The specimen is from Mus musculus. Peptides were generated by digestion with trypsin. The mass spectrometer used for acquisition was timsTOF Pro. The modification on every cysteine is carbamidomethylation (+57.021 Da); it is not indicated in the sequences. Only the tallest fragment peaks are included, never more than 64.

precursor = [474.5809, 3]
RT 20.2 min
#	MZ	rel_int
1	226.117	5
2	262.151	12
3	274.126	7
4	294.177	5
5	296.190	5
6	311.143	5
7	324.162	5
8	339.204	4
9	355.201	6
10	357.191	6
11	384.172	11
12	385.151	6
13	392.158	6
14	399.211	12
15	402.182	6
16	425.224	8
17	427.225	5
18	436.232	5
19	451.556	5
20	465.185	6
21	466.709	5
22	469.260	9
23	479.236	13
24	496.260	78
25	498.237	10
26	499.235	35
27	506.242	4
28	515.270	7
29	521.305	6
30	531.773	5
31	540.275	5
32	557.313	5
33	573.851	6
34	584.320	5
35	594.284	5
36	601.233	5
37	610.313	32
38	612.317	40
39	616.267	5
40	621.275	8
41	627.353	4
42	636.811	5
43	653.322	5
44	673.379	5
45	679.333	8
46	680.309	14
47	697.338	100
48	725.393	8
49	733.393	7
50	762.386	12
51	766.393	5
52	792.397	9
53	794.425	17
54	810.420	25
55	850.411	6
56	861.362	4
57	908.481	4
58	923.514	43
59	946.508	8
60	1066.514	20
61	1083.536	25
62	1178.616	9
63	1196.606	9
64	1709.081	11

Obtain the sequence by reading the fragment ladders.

Since the precursor at m/z 474.5809 has charge 3+, its neutral mass is 1420.721 Da.

The y ladder begins at 19.018 (water plus a proton) and is read from the C-terminus:
y2 262.151: +243.133 = a mass that would fit D + K, or R + S
y3 399.211: +137.060 = H
y4 496.260: +97.049 = P
y5 610.313: +114.053 = N
y6 697.338: +87.025 = S
y7 810.420: +113.082 = L/I
y8 923.514: +113.094 = L/I
y9 1083.536: +160.022 = C(+57.02)
y10 1196.606: +113.070 = L/I
Whole peptide (MH+) minus the last y ion: 225.12 = a mass that would fit P + Q

The b ions, taken from the N-terminus, build up from a proton (1.007):
b2 226.117: +225.110 = a mass that would fit P + Q
b3 339.204: +113.087 = L/I
b4 499.235: +160.031 = C(+57.02)
b5 612.317: +113.082 = L/I
b6 725.393: +113.076 = L/I

Together the steps give (225.110 Da)LCLLSNPH(243.133 Da), with each open stretch written as its mass. L stands for leucine or isoleucine, which have the same mass.

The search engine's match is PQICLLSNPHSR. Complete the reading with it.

PQ accounts for the 225.110 gap (calc. 225.111).
SR accounts for the 243.133 gap (calc. 243.133).
Peptide mass: 1420.725 Da (calculated).

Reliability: almost certain
Annotation:
b2	226.117
y2	262.151
b3	339.204
y3	399.211
int QIC	402.182
y4-NH3	479.236
y4	496.260
b4	499.235
a5	584.320
y5	610.313
b5	612.317
y6-H2O	679.333
y6-NH3	680.309
y6	697.338
b6	725.393
y7-H2O	792.397
b7-H2O	794.425
y7	810.420
b8-H2O	908.481
y8	923.514
y9-NH3	1066.514
y9	1083.536
y10-H2O	1178.616
y10	1196.606